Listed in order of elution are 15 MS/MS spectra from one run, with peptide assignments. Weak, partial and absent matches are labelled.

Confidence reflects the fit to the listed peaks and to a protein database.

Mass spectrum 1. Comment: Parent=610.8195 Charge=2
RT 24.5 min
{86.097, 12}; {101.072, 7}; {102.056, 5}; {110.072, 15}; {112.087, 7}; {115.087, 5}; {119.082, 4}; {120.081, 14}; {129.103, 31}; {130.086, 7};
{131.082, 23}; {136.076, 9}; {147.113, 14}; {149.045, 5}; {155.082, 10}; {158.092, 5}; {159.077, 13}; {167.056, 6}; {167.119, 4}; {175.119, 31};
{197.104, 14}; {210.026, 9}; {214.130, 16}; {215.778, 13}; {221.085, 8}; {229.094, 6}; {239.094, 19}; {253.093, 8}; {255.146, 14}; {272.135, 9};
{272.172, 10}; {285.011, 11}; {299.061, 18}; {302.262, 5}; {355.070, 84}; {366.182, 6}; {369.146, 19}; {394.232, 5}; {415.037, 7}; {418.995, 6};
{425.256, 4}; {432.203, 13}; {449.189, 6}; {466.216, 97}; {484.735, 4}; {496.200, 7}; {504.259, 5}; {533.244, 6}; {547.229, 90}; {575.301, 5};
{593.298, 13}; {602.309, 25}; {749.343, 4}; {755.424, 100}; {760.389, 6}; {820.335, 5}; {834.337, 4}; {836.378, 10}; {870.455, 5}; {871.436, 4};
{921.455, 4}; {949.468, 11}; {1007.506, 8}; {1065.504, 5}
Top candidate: GRHDPC[Propionamide]VLPR (favoured)
Neutral mass: 1219.624 Da
Annotation:
86.097 imm. L/I
110.072 imm. H
112.087 imm. R-NH3
158.092 y_1-NH3
175.119 y_1
197.104 b_2-NH3
214.130 b_2
253.093 int HD
255.146 y_2-NH3
272.172 y_2
449.189 b_4-NH3
466.216 b_4
504.259 y_8 2+
602.309 precursor-NH3 2+
755.424 y_6
836.378 b_7
870.455 y_7
949.468 b_8
1007.506 y_8

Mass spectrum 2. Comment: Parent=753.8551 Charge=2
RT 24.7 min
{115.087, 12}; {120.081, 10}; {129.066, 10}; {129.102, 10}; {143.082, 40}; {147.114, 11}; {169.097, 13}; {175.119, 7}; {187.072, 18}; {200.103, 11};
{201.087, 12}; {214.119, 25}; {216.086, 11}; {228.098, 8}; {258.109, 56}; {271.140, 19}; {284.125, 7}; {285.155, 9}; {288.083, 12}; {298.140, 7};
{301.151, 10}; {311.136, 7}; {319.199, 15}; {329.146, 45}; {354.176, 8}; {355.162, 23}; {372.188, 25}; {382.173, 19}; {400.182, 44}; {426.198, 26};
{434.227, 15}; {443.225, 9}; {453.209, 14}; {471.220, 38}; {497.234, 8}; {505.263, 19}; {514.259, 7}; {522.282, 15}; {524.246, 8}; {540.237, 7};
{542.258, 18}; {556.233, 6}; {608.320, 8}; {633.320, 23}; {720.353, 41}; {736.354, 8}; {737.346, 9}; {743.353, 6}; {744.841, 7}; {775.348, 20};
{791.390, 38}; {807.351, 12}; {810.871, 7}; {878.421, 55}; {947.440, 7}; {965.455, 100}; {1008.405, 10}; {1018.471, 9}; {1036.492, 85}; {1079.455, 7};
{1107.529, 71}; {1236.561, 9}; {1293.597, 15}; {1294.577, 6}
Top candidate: AAAGEAASSASGAADTAK (secure)
Modified residues: none | Share of listed intensity explained: 76% | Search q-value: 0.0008 | Neutral mass: 1505.696 Da | Termini: one end was not made by the enzyme
Annotation:
115.087 a_2
129.066 int AG
129.102 y_1-H2O
143.082 b_2
147.114 y_1
187.072 int GE
200.103 int AAG
201.087 int EA
214.119 b_3
258.109 int AGE
271.140 b_4
319.199 y_3
329.146 int AAGE
372.188 a_5
382.173 b_5-H2O
400.182 b_5
434.227 y_4
443.225 a_6
453.209 b_6-H2O
471.220 b_6
505.263 y_5
514.259 a_7
524.246 b_7-H2O
542.258 b_7
633.320 y_7
720.353 y_8
791.390 y_9
878.421 y_10
947.440 y_11-H2O
965.455 y_11
1036.492 y_12
1107.529 y_13
1236.561 y_14
1293.597 y_15

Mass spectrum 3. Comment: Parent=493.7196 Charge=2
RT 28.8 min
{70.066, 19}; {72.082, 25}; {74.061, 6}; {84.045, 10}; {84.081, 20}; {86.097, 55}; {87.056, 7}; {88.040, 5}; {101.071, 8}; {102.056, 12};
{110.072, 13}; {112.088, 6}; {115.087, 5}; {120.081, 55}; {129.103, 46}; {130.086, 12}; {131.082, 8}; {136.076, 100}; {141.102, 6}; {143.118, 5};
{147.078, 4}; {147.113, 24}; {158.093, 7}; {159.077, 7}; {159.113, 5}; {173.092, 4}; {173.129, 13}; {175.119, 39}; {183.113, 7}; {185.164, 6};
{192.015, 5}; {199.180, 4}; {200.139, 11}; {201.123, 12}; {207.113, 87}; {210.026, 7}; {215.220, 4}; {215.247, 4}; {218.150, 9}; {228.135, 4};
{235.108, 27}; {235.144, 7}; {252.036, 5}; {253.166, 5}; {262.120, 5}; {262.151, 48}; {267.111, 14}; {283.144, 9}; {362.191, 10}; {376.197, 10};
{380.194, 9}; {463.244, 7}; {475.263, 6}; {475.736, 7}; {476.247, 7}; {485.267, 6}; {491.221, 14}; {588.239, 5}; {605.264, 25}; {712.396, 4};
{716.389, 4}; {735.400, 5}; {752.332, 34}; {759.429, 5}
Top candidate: AYFNNN[Deamidated]SR (favoured); or AYFNN[Deamidated]NSR (outside chance)
The fragments leave the site open.
Neutral mass: 985.425 Da
Annotation, taking the likeliest candidate:
87.056 imm. N
112.088 imm. R-NH3
120.081 imm. F
136.076 imm. Y
158.093 y_1-NH3
175.119 y_1
207.113 a_2
235.108 b_2
262.120 int FN
262.151 y_2
491.221 y_4
588.239 y_5-NH3
605.264 y_5
752.332 y_6

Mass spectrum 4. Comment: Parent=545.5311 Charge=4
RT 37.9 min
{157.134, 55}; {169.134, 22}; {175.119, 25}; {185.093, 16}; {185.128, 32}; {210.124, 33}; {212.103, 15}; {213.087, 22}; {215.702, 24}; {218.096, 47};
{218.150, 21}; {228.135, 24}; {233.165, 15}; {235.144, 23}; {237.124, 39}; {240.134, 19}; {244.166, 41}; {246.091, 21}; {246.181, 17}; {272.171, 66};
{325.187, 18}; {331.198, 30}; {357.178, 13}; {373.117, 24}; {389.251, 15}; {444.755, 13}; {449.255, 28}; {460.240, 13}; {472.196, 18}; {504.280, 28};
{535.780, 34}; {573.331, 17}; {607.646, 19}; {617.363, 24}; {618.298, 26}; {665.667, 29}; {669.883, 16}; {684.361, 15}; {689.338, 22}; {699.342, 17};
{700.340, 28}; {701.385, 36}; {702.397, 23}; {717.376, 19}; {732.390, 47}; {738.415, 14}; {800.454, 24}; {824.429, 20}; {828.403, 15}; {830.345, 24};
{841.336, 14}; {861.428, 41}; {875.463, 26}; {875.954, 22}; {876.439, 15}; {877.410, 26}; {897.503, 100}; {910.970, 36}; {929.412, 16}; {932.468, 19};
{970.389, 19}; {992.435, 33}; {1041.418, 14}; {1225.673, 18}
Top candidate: IAC[Propionamide]ANC[Carbamidomethyl]HLAEKPVQIESPK (probable)
Modified residues: propionamide on C3 and carbamidomethylation on C6 | Share of listed intensity explained: 37% | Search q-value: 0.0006 | Neutral mass: 2178.095 Da
Annotation:
157.134 a_2
185.128 b_2
244.166 y_2
325.187 int PVQ
331.198 y_3
449.255 y_8 2+
460.240 y_4
573.331 y_5
607.646 y_16 3+
665.667 y_17 3+
669.883 y_12 2+
684.361 y_6-NH3
689.338 y_18 3+
701.385 y_6
738.415 y_13 2+
800.454 y_7
841.336 b_7
875.463 y_15 2+
897.503 y_8
910.970 y_16 2+
1225.673 y_11

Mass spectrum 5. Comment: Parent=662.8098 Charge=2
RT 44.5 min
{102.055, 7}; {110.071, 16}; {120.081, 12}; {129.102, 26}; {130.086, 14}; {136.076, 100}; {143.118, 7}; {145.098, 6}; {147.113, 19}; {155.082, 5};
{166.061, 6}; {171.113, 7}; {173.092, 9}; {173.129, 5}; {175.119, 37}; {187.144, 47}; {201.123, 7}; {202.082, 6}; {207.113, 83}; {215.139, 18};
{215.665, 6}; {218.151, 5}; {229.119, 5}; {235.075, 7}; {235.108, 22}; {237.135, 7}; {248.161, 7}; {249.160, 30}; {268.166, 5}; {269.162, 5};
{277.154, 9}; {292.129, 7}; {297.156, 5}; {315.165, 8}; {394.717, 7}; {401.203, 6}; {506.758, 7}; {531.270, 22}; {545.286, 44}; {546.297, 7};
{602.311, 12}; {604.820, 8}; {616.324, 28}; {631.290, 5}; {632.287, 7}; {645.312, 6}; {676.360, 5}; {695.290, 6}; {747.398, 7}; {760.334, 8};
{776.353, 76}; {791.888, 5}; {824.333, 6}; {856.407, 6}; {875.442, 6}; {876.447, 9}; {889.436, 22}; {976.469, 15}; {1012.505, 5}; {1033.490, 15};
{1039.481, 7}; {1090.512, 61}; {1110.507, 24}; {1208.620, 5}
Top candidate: AYGGSLC[Carbamidomethyl]APC[Propionamide]VR (favoured)
Neutral mass: 1323.605 Da
Annotation:
136.076 imm. Y
173.129 int SL-CO
175.119 y_1
201.123 int SL
202.082 int GGS
207.113 a_2
235.108 b_2
292.129 b_3
315.165 int GGSL
545.286 y_4
616.324 y_5
776.353 y_6
889.436 y_7
976.469 y_8
1033.490 y_9
1090.512 y_10

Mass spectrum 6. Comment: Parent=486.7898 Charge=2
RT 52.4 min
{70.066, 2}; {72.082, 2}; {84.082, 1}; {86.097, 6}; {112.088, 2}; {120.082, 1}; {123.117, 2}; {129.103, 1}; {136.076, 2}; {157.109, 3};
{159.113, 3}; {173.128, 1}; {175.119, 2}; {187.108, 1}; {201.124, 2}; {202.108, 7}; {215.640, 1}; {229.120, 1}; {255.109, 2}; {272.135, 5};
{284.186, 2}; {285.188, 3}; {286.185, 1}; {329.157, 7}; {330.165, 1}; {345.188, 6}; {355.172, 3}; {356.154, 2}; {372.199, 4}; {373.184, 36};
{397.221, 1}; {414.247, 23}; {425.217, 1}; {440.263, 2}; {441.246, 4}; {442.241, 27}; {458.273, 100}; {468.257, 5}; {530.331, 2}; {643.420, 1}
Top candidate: LSEIILQ[Deamidated]R (uncertain)
Neutral mass: 971.565 Da
Annotation:
86.097 imm. L/I
112.088 imm. R-NH3
157.109 y_1-H2O
173.128 a_2
175.119 y_1
201.124 b_2
330.165 b_3
530.331 y_4
643.420 y_5

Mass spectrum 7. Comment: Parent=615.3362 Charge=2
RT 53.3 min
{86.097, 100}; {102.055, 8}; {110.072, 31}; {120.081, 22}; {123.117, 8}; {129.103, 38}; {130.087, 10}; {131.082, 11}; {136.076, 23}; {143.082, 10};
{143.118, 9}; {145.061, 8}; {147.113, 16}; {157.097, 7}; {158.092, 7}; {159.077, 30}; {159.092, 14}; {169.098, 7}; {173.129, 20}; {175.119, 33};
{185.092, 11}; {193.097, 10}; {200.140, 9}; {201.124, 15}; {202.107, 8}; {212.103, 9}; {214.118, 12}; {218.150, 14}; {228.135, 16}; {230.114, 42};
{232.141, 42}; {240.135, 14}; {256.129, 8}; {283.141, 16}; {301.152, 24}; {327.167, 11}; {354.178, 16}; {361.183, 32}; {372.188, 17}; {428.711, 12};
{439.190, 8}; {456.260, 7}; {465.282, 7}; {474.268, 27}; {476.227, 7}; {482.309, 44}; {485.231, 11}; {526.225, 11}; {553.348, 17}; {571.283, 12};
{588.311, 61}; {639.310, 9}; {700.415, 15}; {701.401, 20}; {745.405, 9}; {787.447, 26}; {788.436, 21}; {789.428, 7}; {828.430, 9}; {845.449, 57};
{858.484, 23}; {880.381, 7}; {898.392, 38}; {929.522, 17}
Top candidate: SAAAAASFAPPLR (secure)
Modified residues: none | Share of listed intensity explained: 41% | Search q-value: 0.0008 | Neutral mass: 1228.658 Da | Termini: one end was not made by the enzyme
Annotation:
86.097 imm. L/I
120.081 imm. F
131.082 a_2
158.092 y_1-NH3
159.077 b_2
175.119 y_1
212.103 b_3-H2O
214.118 int AAA
230.114 b_3
283.141 b_4-H2O
301.152 b_4
354.178 b_5-H2O
372.188 b_5
456.260 y_9-H2O 2+
465.282 y_4-NH3
482.309 y_4
553.348 y_5
700.415 y_6
787.447 y_7
858.484 y_8
929.522 y_9

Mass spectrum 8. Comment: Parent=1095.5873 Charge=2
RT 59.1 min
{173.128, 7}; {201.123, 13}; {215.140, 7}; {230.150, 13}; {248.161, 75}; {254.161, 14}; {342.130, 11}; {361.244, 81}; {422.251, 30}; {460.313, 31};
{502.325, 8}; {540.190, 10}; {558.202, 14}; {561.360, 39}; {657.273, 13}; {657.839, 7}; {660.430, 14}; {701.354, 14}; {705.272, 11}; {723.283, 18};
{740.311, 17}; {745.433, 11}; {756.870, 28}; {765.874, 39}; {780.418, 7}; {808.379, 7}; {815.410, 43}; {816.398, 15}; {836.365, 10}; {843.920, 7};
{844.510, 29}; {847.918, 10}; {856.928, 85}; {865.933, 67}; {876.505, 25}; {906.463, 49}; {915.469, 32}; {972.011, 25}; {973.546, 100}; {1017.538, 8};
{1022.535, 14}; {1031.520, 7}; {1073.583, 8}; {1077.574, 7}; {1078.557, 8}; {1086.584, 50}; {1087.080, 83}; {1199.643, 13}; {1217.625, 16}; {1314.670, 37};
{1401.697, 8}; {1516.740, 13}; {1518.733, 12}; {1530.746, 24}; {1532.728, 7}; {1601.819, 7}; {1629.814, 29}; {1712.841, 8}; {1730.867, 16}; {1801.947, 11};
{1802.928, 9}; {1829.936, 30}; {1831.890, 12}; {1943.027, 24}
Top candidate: RPPAPP[Oxidation]LVEPEDSEVTVLTK (uncertain); or RPPAP[Oxidation]PLVEPEDSEVTVLTK (outside chance)
The fragments leave the site open.
Neutral mass: 2189.160 Da
Annotation, taking the likeliest candidate:
173.128 int VT-CO
201.123 int VT
215.140 int LT
230.150 y_2-H2O
248.161 y_2
254.161 b_2
342.130 int PED
361.244 y_3
422.251 b_4
460.313 y_4
558.202 int PEDSE
561.360 y_5
657.273 int PEDSEV
657.839 b_12 2+
660.430 y_6
701.354 b_13 2+
745.433 b_7
756.870 b_14-H2O 2+
765.874 b_14 2+
815.410 b_15 2+
844.510 b_8
856.928 b_16-H2O 2+
865.933 b_16 2+
876.505 y_8
906.463 b_17-H2O 2+
915.469 b_17 2+
972.011 b_18 2+
973.546 b_9
1017.538 y_19 2+
1022.535 b_19 2+
1086.584 precursor-H2O 2+
1087.080 precursor-NH3 2+
1199.643 b_11
1217.625 y_11
1314.670 b_12
1401.697 b_13
1530.746 b_14
1601.819 a_15
1629.814 b_15
1712.841 b_16-H2O
1730.867 b_16
1829.936 b_17
1943.027 b_18

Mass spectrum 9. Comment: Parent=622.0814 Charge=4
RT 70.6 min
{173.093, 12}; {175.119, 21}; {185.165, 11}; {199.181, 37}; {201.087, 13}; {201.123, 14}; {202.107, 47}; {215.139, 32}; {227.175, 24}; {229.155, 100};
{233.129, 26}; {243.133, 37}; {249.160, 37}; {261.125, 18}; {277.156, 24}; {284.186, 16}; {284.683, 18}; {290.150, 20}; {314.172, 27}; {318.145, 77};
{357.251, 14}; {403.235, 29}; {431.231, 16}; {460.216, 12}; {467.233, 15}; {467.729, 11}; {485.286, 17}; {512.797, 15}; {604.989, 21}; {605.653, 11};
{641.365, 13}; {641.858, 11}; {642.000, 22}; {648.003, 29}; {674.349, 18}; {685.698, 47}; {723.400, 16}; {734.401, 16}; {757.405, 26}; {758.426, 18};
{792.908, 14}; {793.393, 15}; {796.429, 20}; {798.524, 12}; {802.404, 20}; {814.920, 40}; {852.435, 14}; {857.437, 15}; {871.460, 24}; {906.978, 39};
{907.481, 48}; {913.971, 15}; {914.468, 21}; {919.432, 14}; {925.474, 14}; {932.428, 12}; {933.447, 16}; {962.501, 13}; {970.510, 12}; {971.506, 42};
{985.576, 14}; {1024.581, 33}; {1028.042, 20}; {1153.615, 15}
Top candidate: GPYLLEALDTMKEPTRPTDKPL (secure)
Modified residues: none | Share of listed intensity explained: 66% | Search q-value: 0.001 | Neutral mass: 2484.296 Da | Termini: one end was not made by the enzyme
Annotation:
173.093 int EA-CO
199.181 int LL-CO
201.087 int EA
215.139 int LE-CO
227.175 int LL
229.155 y_2
233.129 int PY-CO
243.133 int LE
249.160 int YL-CO
261.125 int PY
277.156 int YL
290.150 a_3
314.172 int LEA
318.145 b_3
357.251 y_3
403.235 a_4
431.231 b_4
512.797 y_9 2+
604.989 y_16 3+
641.365 y_11 2+
648.003 y_17 3+
685.698 y_18 3+
723.400 y_19 3+
757.405 y_13 2+
814.920 y_14 2+
871.460 y_15 2+
906.978 y_16 2+
907.481 y_16 2+ isotope
962.501 y_17-H2O 2+
971.506 y_17 2+
1024.581 y_9
1028.042 y_18 2+
1153.615 y_10

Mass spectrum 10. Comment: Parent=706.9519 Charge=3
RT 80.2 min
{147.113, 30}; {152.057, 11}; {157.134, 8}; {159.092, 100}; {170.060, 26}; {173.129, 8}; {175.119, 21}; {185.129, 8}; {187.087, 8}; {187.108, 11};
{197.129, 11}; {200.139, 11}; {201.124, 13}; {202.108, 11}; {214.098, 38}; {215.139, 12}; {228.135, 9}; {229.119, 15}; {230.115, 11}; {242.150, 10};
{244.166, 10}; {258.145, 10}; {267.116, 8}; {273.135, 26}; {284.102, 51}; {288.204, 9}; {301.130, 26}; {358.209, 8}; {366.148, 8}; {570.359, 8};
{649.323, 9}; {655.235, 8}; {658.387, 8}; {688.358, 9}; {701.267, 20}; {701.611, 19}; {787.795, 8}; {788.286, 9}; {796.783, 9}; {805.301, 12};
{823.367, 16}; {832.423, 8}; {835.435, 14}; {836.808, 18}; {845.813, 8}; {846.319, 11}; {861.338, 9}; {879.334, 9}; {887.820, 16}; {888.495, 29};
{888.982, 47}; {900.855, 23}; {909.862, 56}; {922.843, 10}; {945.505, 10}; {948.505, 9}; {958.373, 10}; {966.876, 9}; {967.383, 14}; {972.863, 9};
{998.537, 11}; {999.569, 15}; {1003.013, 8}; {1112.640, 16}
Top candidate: WNPFNFNYTEEEYAEK with a calcium ion in place of two protons (+37.947 Da); the site is not settled (uncertain)
Neutral mass: 2117.834 Da
Annotation:
147.113 y_1
159.092 imm. W
258.145 y_2-H2O
273.135 a_2
284.102 b_2-NH3
301.130 b_2
701.267 precursor-NH3 3+
787.795 y_12 2+
861.338 y_13 2+
900.855 y_14-H2O 2+
909.862 y_14 2+
958.373 y_15-NH3 2+
966.876 y_15 2+
967.383 y_15 2+ isotope

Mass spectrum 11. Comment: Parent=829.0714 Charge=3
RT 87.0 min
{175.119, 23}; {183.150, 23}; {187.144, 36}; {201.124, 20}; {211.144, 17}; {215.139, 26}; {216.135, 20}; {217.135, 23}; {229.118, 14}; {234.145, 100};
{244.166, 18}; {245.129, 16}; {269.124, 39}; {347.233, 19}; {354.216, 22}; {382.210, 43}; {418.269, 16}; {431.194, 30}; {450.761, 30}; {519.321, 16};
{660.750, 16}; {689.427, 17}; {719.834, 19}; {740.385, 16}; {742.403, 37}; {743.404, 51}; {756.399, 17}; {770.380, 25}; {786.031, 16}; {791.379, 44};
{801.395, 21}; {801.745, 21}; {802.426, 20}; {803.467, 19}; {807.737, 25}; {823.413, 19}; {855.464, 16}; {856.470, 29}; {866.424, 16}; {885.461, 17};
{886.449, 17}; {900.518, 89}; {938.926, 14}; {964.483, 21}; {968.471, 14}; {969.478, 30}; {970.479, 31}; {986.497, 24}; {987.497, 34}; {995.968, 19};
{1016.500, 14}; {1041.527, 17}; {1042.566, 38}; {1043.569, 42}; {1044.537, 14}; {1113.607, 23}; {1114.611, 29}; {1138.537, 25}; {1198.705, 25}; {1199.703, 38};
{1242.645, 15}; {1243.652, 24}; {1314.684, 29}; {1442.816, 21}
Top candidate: LPGNLNFETPFADM[Oxidation]PNGLTAISK and a sodium ion in place of a proton (+21.982 Da), position not fixed by the fragments (probable)
Neutral mass: 2484.192 Da
Annotation:
183.150 a_2
201.124 y_4-NH3 2+
211.144 b_2
216.135 y_2-H2O
234.145 y_2
269.124 int PGN
347.233 y_3
354.216 a_4
382.210 b_4
418.269 y_4
450.761 y_9 2+
519.321 y_5
689.427 y_7
756.399 b_7
791.379 y_22 3+
803.467 y_8
823.413 precursor-NH3 3+
885.461 b_8
900.518 y_9
968.471 b_9-H2O
969.478 b_9-NH3
970.479 b_9-NH3 isotope
986.497 b_9
995.968 y_18 2+

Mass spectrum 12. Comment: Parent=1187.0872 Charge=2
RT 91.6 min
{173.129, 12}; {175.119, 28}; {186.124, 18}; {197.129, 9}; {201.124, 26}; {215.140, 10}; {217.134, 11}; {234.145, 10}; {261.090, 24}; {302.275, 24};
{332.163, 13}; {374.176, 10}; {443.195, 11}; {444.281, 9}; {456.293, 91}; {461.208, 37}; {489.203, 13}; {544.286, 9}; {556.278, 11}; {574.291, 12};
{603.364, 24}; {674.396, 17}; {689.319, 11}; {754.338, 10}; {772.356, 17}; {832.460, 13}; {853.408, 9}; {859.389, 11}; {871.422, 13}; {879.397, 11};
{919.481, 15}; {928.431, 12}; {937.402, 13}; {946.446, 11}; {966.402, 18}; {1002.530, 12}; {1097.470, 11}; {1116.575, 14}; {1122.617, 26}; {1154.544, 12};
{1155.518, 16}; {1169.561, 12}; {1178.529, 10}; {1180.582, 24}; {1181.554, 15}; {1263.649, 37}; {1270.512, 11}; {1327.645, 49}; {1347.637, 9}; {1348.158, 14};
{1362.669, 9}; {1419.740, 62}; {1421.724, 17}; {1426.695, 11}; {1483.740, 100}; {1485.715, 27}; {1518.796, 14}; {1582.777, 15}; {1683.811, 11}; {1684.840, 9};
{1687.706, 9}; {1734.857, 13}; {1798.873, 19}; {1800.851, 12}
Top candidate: TVMEIDTVGVFNM[Oxidation]SSAAFPALR via the M+1 peak (secure)
Modified residues: oxidation on M13 | Share of listed intensity explained: 63% | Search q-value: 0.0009 | Neutral mass: 2372.160 Da (M+1 peak)
Annotation:
173.129 a_2
175.119 y_1
201.124 b_2
261.090 int ME
332.163 b_3
374.176 int MEI
443.195 b_4-H2O
456.293 y_4
461.208 b_4
489.203 int MEID
556.278 b_5-H2O
574.291 b_5
603.364 y_5
674.396 y_6
689.319 b_6
772.356 b_7-H2O
832.460 y_8
871.422 b_8-H2O
928.431 b_9-H2O
946.446 b_9
1002.530 y_10-CH4SO
1116.575 y_11-CH4SO
1180.582 y_11
1263.649 y_12-CH4SO
1327.645 y_12
1419.740 y_14-CH4SO
1426.695 y_13
1483.740 y_14
1582.777 y_15
1798.873 y_17

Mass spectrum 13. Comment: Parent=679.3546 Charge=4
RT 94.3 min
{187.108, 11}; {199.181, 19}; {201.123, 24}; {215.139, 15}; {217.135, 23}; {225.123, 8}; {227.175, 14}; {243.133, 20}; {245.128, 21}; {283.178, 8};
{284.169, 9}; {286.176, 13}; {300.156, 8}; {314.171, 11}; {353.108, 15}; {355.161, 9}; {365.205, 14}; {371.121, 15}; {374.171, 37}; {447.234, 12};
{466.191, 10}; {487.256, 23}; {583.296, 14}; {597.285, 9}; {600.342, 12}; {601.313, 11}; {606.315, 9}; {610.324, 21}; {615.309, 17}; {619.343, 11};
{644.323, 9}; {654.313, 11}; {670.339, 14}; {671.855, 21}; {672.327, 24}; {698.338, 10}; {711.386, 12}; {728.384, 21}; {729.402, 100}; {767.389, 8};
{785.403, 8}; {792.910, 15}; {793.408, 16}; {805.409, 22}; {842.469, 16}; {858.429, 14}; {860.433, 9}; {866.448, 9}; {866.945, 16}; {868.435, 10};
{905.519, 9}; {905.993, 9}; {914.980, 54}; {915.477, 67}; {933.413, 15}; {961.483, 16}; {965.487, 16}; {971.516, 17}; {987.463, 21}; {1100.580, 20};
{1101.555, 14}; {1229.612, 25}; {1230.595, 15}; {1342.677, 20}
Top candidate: GIEN[Deamidated]GSLLTPFEILEEELPGKYHK (probable)
Modified residues: deamidation on N4 | Share of listed intensity explained: 72% | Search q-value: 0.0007 | Neutral mass: 2713.389 Da
Annotation:
199.181 int LL-CO
201.123 int SL
215.139 int LT
217.135 int PF-CO
225.123 int IE-H2O
227.175 int LL
243.133 int IE
245.128 int PF
283.178 int PGK
284.169 y_2
300.156 b_3
365.205 y_6 2+
374.171 int PFE
447.234 y_3
487.256 int PFEI
583.296 int PGKYH
600.342 int PFEIL
606.315 y_10-H2O 2+
610.324 y_15 3+
615.309 y_10 2+
644.323 a_7
654.313 b_7-H2O
671.855 y_11 2+
672.327 b_7
728.384 y_12 2+
729.402 y_6
767.389 b_8-H2O
785.403 b_8
792.910 y_13 2+
793.408 y_13 2+ isotope
866.448 y_14 2+
866.945 y_14 2+ isotope
868.435 b_9-H2O
914.980 y_15 2+
915.477 y_15 2+ isotope
965.487 y_16 2+
971.516 y_8
1100.580 y_9
1229.612 y_10
1342.677 y_11

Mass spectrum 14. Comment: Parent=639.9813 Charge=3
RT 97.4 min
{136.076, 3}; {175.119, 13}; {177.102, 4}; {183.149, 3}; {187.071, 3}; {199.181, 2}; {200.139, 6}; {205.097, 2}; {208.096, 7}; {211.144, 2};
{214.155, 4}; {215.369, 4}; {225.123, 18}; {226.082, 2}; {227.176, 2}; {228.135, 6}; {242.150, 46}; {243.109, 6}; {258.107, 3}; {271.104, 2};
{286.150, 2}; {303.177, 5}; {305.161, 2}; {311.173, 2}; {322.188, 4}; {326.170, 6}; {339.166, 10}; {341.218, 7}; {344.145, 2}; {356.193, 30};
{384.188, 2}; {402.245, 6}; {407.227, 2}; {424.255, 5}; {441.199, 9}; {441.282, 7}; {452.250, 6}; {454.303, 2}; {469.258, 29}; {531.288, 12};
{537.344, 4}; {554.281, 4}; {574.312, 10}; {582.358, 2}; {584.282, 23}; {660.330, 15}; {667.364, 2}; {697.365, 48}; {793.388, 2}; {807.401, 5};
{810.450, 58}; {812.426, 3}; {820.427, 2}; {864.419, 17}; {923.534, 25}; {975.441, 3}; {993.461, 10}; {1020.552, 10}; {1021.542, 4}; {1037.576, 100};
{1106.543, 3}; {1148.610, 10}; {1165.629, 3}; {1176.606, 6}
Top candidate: AGEPLDDLLEGFEEVQR via the M+1 peak (probable)
Modified residues: none | Share of listed intensity explained: 14% | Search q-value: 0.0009 | Neutral mass: 1916.922 Da (M+1 peak)
Annotation:
175.119 y_1
258.107 b_3
286.150 y_2-NH3
303.177 y_2
402.245 y_3
531.288 y_4
660.330 y_5
807.401 y_6
864.419 y_7
993.461 y_8
1106.543 y_9

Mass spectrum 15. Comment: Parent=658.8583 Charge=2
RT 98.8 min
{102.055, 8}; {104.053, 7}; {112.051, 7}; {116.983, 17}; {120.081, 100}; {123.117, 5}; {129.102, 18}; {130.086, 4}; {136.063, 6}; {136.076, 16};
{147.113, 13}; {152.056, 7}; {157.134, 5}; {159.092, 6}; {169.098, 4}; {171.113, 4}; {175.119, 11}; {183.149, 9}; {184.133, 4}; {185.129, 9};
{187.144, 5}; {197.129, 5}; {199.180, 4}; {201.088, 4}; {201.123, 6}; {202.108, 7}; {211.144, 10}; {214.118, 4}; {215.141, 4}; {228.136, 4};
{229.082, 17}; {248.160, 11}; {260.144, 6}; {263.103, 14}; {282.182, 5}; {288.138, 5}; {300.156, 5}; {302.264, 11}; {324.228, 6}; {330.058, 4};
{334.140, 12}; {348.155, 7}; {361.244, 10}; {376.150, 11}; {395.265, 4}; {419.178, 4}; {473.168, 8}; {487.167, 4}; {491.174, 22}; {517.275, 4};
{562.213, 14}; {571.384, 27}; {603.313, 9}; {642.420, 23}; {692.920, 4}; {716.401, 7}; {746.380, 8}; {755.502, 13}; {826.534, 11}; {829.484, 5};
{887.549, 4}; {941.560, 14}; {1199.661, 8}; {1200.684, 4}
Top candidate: [Formyl]-EAFDALAPIITK (probable)
Modified residues: formylation on the N-terminus | Share of listed intensity explained: 68% | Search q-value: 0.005 | Neutral mass: 1315.702 Da
Annotation:
102.055 imm. E
120.081 imm. F
129.102 y_1-H2O
130.086 y_1-NH3
147.113 y_1
157.134 int AL-CO
169.098 int AP
183.149 int PI-CO
185.129 int AL
187.144 int IT-CO
197.129 int IT-H2O
201.088 a_2
211.144 int PI
215.141 int IT
229.082 b_2
248.160 y_2
263.103 int FD
282.182 int LAP
300.156 int DAL
324.228 int PII
334.140 int AFD
348.155 a_3
361.244 y_3
376.150 b_3
395.265 int LAPI
473.168 b_4-H2O
491.174 b_4
562.213 b_5
571.384 y_5
642.420 y_6
755.502 y_7
826.534 y_8
941.560 y_9

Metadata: The sample was taken from Ectocarpus siliculosus. Histones acid-extracted from isolated nuclei, TCA-precipitated, separated on 14% SDS-PAGE; bands excised and digested with trypsin/LysC (or chymotrypsin, ArgC, elastase); nanoLC-MS/MS on Q Exactive HF-X or TripleTOF 6600, Mascot search. Recorded for this sample: strain: Ec32; material: histones from isolated nuclei; extract: acid-extracted histones, SDS-PAGE gel band, protease digest. Peptides were produced with trypsin as the protease. Instrument: Q Exactive HF-X, HCD.